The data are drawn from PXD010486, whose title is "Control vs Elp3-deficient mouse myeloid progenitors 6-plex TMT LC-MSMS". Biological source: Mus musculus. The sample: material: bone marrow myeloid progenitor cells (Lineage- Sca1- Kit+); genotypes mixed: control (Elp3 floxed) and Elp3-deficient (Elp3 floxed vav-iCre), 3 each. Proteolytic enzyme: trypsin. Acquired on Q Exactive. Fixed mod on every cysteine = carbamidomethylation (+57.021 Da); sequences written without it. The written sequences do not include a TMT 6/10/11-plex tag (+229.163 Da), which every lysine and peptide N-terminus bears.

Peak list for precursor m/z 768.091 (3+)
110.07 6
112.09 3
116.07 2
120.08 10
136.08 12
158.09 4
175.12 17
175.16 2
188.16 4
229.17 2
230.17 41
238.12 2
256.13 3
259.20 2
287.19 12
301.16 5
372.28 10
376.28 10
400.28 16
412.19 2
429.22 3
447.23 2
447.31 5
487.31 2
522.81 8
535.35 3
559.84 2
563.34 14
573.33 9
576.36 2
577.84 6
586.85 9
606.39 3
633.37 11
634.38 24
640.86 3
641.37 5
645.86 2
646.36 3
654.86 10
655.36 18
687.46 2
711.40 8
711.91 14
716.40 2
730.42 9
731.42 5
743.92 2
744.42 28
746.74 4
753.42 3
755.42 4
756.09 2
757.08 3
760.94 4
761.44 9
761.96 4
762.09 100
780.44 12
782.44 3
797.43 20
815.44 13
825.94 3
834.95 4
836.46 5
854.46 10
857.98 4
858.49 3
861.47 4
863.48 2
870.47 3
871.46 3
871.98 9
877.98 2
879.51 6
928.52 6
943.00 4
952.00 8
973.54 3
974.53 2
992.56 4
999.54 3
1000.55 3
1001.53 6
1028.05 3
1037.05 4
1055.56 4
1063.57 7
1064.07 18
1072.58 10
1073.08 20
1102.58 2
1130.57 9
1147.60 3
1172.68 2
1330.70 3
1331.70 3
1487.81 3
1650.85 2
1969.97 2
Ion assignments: no ion series assigned
Peptide candidates: none found
Neutral mass: 2301.251 Da